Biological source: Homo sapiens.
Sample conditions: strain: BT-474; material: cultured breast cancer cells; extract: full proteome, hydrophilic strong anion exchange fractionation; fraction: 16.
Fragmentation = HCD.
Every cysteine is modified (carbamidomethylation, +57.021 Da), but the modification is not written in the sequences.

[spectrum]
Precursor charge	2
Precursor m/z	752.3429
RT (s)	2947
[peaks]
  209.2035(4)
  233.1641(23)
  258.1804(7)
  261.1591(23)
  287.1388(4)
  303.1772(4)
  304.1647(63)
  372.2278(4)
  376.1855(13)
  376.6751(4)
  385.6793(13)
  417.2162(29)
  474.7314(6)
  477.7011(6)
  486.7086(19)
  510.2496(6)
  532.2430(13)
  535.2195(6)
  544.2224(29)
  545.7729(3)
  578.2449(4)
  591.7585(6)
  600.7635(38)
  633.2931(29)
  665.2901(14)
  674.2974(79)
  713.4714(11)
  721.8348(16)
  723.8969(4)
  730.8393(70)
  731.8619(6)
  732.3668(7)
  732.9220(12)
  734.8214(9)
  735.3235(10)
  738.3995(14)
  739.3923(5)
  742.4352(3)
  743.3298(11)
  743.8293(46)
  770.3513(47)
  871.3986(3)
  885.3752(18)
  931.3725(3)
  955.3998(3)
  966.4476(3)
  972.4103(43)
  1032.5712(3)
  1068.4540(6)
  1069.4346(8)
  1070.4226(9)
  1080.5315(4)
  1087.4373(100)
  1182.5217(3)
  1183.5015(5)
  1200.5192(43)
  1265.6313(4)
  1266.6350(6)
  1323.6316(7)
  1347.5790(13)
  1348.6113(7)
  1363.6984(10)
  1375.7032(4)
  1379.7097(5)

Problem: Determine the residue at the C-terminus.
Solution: It is arginine (R).

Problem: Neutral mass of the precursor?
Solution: In daltons, 1502.671, from (m/z − 1.00728) × 2.

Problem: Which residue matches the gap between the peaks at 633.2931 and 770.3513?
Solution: The residue matching the gap of 137.0582 is histidine (H), residue mass 137.0589.

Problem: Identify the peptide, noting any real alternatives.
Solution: [+43.0058]-IFIDSDHTDNQR (0.99)

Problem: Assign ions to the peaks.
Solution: 233.1641 int FI-CO; 261.1591 int FI; 303.1772 y2; 304.1647 b2; 376.1855 int FID; 376.6751 y6-H2O++; 385.6793 y6++; 417.2162 y3; 477.7011 y8-H2O++; 486.7086 y8++; 532.2430 y4; 535.2195 y9-H2O++; 544.2224 y9++; 591.7585 y10-H2O++; 600.7635 y10++; 633.2931 y5; 665.2901 b11++; 674.2974 y11++; 743.3298 precursor-H2O++; 743.8293 precursor-NH3++; 770.3513 y6; 871.3986 b7; 885.3752 y7; 972.4103 y8; 1069.4346 y9-H2O; 1087.4373 y9; 1183.5015 b10-H2O; 1200.5192 y10; 1347.5790 y11

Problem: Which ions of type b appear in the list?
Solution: b2, b7 and b11.